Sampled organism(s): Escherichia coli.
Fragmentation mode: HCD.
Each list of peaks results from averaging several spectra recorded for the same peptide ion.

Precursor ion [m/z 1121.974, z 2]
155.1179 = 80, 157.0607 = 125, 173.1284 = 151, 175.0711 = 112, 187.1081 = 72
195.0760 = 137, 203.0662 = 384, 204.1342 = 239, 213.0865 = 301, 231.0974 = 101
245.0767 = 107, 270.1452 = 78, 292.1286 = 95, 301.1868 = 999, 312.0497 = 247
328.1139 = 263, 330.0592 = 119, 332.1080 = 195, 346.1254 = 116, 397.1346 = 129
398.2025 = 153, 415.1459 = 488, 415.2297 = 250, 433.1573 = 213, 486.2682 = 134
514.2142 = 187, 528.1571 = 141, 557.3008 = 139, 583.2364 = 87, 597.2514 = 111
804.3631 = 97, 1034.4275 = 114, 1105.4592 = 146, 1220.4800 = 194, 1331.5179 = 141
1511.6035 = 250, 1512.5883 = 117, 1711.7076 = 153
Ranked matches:
1. SDETVSLYQN[Deamidated]ADDC[Carbamidomethyl]SAANPGK (very high)
Modified residues: deamidation on N10 and carbamidomethylation on C14 | Elemental formula: C90H139N25O40S | Theoretical neutral mass: 2241.9332 Da | Cleavages seen: 14 of 20 | Taxon: Escherichia coli | Order taken from the database: S1-D2, S6-L7, Y8-Q9, C14-S15, G20-K21
Fragment assignments: 301.1868 is y3, 415.1459 is b4-H2O, 203.0662 is b2, 213.0865 is int. ET-H2O, 328.1139 is int. DET-H2O, 415.2297 is y4, 1511.6035 is y14, 204.1342 is y2, 433.1573 is b4, 332.1080 is b3, 1220.4800 is y12, 514.2142 is b5-H2O, 398.2025 is y4-NH3, 1711.7076 is y16, 1105.4592 is y11, 1331.5179 is y13-NH3, 557.3008 is y6, 486.2682 is y5, 1512.5883 is y14 isotope, 346.1254 is int. DET, 1034.4275 is y10, 175.0711 is a2, 245.0767 is int. DE, 231.0974 is int. ET, 804.3631 is y8, 292.1286 is int. YQ, 187.1081 is y2-NH3